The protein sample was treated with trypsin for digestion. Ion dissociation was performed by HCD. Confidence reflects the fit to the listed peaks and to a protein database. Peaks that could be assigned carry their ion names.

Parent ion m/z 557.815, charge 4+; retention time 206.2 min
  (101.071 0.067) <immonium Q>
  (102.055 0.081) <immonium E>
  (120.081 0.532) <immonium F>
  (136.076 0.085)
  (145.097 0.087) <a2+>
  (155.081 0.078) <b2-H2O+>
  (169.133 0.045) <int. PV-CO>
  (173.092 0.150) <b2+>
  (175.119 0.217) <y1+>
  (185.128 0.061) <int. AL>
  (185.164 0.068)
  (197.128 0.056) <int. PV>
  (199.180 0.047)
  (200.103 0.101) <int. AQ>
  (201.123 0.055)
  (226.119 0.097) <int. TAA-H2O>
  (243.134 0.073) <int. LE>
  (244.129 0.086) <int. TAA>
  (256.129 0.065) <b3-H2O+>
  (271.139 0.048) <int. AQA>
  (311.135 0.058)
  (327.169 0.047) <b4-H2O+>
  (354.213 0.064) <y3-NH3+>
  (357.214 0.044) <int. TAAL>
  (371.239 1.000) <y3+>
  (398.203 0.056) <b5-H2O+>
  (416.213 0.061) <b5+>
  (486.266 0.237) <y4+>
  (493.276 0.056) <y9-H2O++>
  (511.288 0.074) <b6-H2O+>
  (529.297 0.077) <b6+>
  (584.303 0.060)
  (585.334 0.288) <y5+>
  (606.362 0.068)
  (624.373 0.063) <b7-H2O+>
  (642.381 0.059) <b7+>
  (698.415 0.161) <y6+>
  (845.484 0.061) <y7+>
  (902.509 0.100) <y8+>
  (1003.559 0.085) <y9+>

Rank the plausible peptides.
{"ATTAALLLEAQAATGFLVDPVR": "very strong"}

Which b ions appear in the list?
b2, b5, b6 and b7.

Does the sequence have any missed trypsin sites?
Missed cleavages: none.